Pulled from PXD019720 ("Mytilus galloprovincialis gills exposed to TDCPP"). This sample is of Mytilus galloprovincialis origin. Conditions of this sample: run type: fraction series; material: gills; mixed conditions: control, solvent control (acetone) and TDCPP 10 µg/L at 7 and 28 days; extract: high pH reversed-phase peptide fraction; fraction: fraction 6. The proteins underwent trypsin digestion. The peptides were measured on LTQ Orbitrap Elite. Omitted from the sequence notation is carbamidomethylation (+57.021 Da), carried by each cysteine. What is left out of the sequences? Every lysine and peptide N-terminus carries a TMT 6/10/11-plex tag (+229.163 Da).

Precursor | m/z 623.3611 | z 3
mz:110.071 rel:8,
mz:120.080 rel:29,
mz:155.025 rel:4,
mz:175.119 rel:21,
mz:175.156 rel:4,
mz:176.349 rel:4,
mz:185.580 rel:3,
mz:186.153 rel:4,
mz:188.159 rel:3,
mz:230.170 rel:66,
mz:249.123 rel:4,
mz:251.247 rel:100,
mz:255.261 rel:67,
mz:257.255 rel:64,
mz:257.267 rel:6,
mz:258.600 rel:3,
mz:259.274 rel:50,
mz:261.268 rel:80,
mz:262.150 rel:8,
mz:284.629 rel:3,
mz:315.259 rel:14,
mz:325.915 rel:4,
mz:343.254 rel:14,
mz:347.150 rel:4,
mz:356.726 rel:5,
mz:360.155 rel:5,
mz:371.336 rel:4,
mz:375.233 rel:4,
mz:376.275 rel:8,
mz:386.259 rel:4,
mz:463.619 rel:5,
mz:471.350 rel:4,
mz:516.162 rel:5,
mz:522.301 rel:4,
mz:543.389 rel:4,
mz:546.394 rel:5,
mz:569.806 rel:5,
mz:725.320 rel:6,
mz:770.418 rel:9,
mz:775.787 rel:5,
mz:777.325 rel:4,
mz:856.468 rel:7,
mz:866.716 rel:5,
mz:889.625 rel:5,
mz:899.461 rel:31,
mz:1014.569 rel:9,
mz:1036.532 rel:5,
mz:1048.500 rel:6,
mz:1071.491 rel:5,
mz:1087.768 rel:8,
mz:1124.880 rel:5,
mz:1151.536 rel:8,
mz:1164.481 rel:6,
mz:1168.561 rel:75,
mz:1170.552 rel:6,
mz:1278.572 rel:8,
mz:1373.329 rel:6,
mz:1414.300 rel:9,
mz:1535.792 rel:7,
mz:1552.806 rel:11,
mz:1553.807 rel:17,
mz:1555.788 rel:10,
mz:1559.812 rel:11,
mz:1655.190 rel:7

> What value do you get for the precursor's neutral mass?
1867.061 Da, found by subtracting 1.00728 from the m/z and multiplying the difference by 3.

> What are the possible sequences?
IKPGDEFTFISR
How sure: confident

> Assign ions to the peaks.
120.080 [imm F], 175.119 [y1+], 230.170 [cleaved tag], 262.150 [y2+], 315.259 [a1+], 343.254 [b1+], 375.233 [y3+], 522.301 [y4+], 770.418 [y6+], 899.461 [y7+], 1151.536 [y10-NH3+], 1168.561 [y10+]

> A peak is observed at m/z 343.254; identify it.
Peak m/z 343.254 -> b1+: the first residue (I), charge 1+.

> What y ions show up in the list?
y1, y2, y3, y4, y6, y7 and y10.